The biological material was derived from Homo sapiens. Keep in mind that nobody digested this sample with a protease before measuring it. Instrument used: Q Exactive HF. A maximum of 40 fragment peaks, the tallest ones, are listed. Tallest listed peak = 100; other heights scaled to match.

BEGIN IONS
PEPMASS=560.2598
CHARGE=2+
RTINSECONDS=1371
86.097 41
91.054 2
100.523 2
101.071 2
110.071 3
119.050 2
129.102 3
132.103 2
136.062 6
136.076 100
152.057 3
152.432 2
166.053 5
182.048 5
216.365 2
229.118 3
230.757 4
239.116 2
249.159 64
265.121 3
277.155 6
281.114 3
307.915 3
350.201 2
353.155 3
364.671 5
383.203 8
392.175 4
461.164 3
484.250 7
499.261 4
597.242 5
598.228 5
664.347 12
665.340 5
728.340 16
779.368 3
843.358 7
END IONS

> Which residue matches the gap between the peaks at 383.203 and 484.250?
Delta = 101.047; match: threonine (T) (residue mass 101.048).

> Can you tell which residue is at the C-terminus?
L/I, leucine or isoleucine.

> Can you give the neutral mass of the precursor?
Result 1118.505 Da; calc: (m/z − 1.00728) × 2.

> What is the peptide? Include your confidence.
1) YIDPM(+15.99)THNL	fairly high, 95%

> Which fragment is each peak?
86.097: Imm-L/I | 110.071: Imm-H | 132.103: y1 | 136.076: Imm-Y | 229.118: y2-NH3 | 249.159: a2 | 277.155: b2 | 353.155: int(THN) | 364.671: y6++ | 383.203: y3 | 392.175: b3 | 484.250: y4 | 597.242: int(PM(+15.99)THN) | 728.340: y6 | 779.368: y7-CH4SO | 843.358: y7

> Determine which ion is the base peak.
The peak at m/z 136.076 is assigned to Imm-Y, which represents the immonium ion of tyrosine.

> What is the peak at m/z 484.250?
Peak at m/z 484.250, assigned y4: the last 4 residues (THNL), charge 1+.

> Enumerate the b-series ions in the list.
b2 and b3.

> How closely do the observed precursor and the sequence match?
The error is -1.4 ppm relative to the theoretical m/z of 560.2606.